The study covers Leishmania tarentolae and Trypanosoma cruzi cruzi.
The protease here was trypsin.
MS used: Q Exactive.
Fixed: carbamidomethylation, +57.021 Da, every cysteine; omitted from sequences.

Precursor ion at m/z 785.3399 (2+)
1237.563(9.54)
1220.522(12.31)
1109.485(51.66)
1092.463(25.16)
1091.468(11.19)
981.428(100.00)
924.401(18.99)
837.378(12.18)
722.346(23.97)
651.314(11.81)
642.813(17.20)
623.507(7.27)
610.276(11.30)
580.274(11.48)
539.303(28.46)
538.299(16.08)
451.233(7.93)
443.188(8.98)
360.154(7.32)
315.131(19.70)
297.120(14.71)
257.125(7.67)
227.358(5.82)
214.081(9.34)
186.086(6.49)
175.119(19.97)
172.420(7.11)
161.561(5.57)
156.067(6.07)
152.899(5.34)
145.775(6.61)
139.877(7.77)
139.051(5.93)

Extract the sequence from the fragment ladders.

Precursor record: m/z 785.3399 | charge 2+ | neutral mass 1568.665 Da.

Reading the y ions from the C-terminus, with water plus a proton (19.018) as the start:
y1 175.119: +156.101 = R
y3 451.233: +276.114 = a gap consistent with E + F
y4 580.274: +129.041 = E
y5 651.314: +71.040 = A
y6 722.346: +71.032 = A
y7 837.378: +115.032 = D
y8 924.401: +87.023 = S
y9 981.428: +57.027 = G
y10 1109.485: +128.057 = Q
y11 1237.563: +128.078 = Q
Last y -> MH+ (whole peptide): 332.11 = a gap, left open

Sequence with mass gaps: (332.11 Da)QQGSDAAE(276.114 Da)R.

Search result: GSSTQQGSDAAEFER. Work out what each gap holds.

The gap of 332.11 is GSST, calculated 332.133.
The gap of 276.114 is FE, calculated 276.111.
Peptide mass: 1568.670 Da (calculated).

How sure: 99%
Peak annotations: y(1) (175.119); int QG (186.086); b(3)-H2O (214.081); int QQ (257.125); b(4)-H2O (315.131); b(5)-H2O (443.188); y(3) (451.233); y(4) (580.274); y(11)-H2O^2 (610.276); y(5) (651.314); y(6) (722.346); y(7) (837.378); y(8) (924.401); y(9) (981.428); y(10)-H2O (1091.468); y(10)-NH3 (1092.463); y(10) (1109.485); y(11)-NH3 (1220.522); y(11) (1237.563)